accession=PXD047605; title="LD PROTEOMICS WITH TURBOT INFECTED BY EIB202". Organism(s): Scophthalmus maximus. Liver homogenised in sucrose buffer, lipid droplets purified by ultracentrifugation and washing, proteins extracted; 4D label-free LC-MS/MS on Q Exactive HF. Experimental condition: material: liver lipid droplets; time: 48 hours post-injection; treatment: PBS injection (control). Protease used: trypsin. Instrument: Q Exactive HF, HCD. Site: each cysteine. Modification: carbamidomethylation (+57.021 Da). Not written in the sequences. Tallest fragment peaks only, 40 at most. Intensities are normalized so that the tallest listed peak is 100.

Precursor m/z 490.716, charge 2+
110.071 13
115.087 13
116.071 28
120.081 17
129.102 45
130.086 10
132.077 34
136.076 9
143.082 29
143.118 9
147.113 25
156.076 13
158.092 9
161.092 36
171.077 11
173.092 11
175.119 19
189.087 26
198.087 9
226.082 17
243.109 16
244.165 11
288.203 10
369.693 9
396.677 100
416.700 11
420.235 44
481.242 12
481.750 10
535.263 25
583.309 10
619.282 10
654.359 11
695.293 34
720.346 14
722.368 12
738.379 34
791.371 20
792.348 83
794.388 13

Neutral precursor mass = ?
979.417 Da, obtained as 2 × (m/z − 1.00728).

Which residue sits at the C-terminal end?
R (arginine).

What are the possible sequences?
1. STPCSWSR [0.98]

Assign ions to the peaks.
175.119 (y1 +R), 535.263 (y4 +SWS), 695.293 (y5 +C), 792.348 (y6 +P), 396.677 (y6++), 189.087 (b2 +ST), 158.092 (y1-NH3), 171.077 (b2-H2O), 161.092 (a2)

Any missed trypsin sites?
None.

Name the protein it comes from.
Putative complement C5 (SMAX5B_015239, A0A2U9BVQ3), residues 1113 to 1120 (other genes whose proteins hold it: 1).

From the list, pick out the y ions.
y1, y4, y5 and y6.

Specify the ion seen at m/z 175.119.
m/z 175.119, ion y1, the last residue (R), charge 1+.